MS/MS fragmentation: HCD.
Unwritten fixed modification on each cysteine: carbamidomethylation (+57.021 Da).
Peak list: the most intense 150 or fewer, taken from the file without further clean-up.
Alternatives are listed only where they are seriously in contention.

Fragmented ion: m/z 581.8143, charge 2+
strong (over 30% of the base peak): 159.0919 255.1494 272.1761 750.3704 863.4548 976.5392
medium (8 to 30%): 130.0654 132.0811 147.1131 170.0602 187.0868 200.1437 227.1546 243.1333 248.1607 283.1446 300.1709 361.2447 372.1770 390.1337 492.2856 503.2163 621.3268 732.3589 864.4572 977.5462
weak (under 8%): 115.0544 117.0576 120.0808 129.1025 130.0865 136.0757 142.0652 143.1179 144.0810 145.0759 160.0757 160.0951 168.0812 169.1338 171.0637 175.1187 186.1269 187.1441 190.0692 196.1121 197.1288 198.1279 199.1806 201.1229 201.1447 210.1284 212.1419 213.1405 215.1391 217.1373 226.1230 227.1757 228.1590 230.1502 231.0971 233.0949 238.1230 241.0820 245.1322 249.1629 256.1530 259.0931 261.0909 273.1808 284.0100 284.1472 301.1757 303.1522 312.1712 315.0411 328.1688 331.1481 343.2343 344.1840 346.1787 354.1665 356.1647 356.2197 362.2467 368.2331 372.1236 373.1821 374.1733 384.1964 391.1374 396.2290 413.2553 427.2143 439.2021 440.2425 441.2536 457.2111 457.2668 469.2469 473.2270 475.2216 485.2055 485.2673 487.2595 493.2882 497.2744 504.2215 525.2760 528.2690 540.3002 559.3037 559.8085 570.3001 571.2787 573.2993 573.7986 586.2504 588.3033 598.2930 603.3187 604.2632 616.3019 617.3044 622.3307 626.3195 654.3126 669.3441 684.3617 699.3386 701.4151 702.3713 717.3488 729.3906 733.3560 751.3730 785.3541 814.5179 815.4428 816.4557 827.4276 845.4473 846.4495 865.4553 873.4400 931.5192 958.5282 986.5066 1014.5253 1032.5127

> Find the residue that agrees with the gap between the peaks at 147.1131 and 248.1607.
The spacing of 101.0476 matches threonine (T), whose residue mass is 101.0477.

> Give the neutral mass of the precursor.
Using (m/z − 1.00728) × 2, the mass is 1161.614 Da.

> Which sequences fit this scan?
WLLEEMLTK [99%]

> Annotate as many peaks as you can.
y1-H2O at 129.1025; y1-NH3 at 130.0865; y1 at 147.1131; imm(W) at 159.0919; imm(W) 13C at 160.0951; int LT-CO at 187.1441; int LT-H2O at 197.1288; int LL-CO at 199.1806; int LT at 215.1391; int ML-CO at 217.1373; int LL at 227.1757; y2-H2O at 230.1502; int EE-CO at 231.0971; int EM-CO at 233.0949; int EE-H2O at 241.0820; int LE at 243.1333; int ML at 245.1322; y2 at 248.1607; y2 13C at 249.1629; int EE at 259.0931; int EM at 261.0909; a2 at 272.1761; a2 13C at 273.1808; b2 at 300.1709; b2 13C at 301.1757; int MLT-H2O at 328.1688; y3-H2O at 343.2343; int MLT at 346.1787; int LEE-H2O at 354.1665; int EML-H2O at 356.1647; int LLE at 356.2197; y3 at 361.2447; y3 13C at 362.2467; int EEM-H2O at 372.1236; int LEE at 372.1770; int LEE 13C at 373.1821; int EML at 374.1733; int EEM at 390.1337; int EEM 13C at 391.1374; b3 at 413.2553; int EMLT at 475.2216; y4 at 492.2856; y4 13C at 493.2882; int LEEM at 503.2163; int LEEM 13C at 504.2215; precursor-NH3++ at 573.2993; precursor-NH3++ 13C at 573.7986; y5-H2O at 603.3187; y5 at 621.3268; y5 13C at 622.3307; y6-H2O at 732.3589; y6-H2O 13C at 733.3560; y6 at 750.3704; y6 13C at 751.3730; y7-H2O at 845.4473; y7-H2O 13C at 846.4495; y7 at 863.4548; y7 13C at 864.4572; y7 13C2 at 865.4553; y8-H2O at 958.5282; y8 at 976.5392; y8 13C at 977.5462

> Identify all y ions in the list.
y1, y2, y3, y4, y5, y6, y7 and y8.

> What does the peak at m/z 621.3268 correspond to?
Peak m/z 621.3268 -> y5: the last 5 residues (EMLTK), charge 1+.

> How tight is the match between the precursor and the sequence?
That is an error of +3.1 ppm, since the calculated m/z is 581.8125.